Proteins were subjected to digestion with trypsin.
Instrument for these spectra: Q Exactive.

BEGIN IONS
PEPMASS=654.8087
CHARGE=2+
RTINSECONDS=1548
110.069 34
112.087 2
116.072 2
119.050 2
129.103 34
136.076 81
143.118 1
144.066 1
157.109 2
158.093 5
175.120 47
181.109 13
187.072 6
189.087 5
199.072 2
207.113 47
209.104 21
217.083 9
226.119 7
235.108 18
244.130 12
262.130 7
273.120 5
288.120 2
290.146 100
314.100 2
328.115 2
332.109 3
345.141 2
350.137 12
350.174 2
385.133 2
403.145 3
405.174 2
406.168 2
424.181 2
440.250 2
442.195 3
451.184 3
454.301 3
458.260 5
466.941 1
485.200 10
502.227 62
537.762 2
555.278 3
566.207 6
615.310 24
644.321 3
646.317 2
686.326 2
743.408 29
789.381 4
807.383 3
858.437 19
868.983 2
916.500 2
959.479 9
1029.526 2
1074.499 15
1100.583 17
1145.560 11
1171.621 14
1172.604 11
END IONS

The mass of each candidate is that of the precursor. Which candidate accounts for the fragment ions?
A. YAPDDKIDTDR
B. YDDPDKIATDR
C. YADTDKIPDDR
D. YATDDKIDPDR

The peptide is YADTDKIPDDR (C).

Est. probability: 99%
Peak labels: 112.09 (imm R-NH3), 136.08 (imm Y), 157.11 (y1-H2O), 158.09 (y1-NH3), 175.12 (y1), 187.07 (int AD), 189.09 (int DT-CO), 199.07 (int DT-H2O), 207.11 (a2), 217.08 (int DT), 235.11 (b2), 244.13 (int DK), 273.12 (y2-NH3), 288.12 (int ADT), 290.15 (y2), 314.10 (int DTD-H2O), 328.12 (int PDD), 332.11 (int DTD), 350.14 (b3), 403.15 (int ADTD), 405.17 (y3), 451.18 (b4), 458.26 (int TDKI), 485.20 (y4-NH3), 502.23 (y4), 537.76 (y9 2+), 566.21 (b5), 615.31 (y5), 743.41 (y6), 789.38 (b7-H2O), 807.38 (b7), 858.44 (y7), 959.48 (y8), 1074.50 (y9), 1145.56 (y10)